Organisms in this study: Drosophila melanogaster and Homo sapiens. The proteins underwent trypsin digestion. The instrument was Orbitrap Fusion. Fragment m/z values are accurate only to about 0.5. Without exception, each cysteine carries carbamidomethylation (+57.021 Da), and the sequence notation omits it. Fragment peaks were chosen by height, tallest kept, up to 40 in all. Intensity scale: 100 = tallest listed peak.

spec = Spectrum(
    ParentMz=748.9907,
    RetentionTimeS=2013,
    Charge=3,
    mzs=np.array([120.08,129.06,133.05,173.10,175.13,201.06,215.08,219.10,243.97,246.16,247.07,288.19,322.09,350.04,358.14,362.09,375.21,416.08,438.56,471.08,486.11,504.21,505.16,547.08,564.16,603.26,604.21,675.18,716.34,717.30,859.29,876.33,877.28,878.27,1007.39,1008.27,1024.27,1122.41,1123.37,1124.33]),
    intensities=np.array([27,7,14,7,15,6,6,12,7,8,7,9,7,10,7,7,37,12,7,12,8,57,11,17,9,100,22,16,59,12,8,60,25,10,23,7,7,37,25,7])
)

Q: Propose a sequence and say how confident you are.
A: GDQDMQSDFVDMCIVESLR
Posterior probability: 99%

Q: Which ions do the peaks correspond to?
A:
m/z 175.13: y1
m/z 288.19: y2
m/z 375.21: y3
m/z 504.21: y4
m/z 603.26: y5
m/z 716.34: y6
m/z 876.33: y7
m/z 1007.39: y8
m/z 1122.41: y9
m/z 173.10: b2
m/z 416.08: b4
m/z 547.08: b5
m/z 675.18: b6
m/z 1024.27: b9
m/z 358.14: y3-NH3
m/z 486.11: y4-H2O
m/z 859.29: b8-H2O or y7-NH3
m/z 120.08: F immonium
m/z 505.16: y4 iso1
m/z 604.21: y5 iso1
m/z 717.30: y6 iso1
m/z 1008.27: y8 iso1

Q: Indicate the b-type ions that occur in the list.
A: b2, b4, b5, b6 and b9.

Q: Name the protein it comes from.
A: Integrator complex subunit 6 (IntS6, Q9W485, Drosophila melanogaster), residues 1227 to 1245.